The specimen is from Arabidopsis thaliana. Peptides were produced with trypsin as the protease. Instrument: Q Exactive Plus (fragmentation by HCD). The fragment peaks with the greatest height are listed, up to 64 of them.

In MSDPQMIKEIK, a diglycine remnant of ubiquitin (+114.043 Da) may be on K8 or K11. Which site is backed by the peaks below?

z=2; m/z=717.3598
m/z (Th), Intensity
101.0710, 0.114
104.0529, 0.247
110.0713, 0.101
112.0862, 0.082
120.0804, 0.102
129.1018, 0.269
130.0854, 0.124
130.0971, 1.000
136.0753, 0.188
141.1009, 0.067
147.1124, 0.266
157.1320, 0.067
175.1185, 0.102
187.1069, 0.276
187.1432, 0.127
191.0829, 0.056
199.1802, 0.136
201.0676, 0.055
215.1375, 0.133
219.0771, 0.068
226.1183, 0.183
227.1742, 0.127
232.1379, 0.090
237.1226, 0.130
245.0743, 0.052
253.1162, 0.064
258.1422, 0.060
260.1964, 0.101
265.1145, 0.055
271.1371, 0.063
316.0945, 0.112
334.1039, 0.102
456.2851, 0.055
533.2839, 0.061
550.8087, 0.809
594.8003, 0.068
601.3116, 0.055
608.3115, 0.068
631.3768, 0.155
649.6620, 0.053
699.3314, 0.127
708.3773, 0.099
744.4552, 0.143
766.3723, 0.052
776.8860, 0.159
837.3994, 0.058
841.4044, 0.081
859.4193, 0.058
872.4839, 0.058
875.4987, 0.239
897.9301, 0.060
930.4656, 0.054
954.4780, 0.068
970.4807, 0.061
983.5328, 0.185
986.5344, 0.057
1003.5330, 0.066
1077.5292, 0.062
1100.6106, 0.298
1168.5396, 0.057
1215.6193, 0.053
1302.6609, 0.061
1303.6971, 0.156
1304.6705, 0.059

What is seen for y1 at 147.1124 and y2 at 260.1964 fits K8 and does not fit K11. The residue carrying it is K8: MSDPQMIK[GG]EIK.

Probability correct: 99%
Assignments:
101.0710 Q immonium
104.0529 M immonium
129.1018 y1-H2O
130.0854 y1-NH3
147.1124 y1
191.0829 a2
201.0676 b2-H2O
219.0771 b2
260.1964 y2
316.0945 b3-H2O
334.1039 b3
550.8087 y8++
631.3768 y4
744.4552 y5
875.4987 y6
986.5344 y7-NH3
1100.6106 y8
1215.6193 y9
1302.6609 y10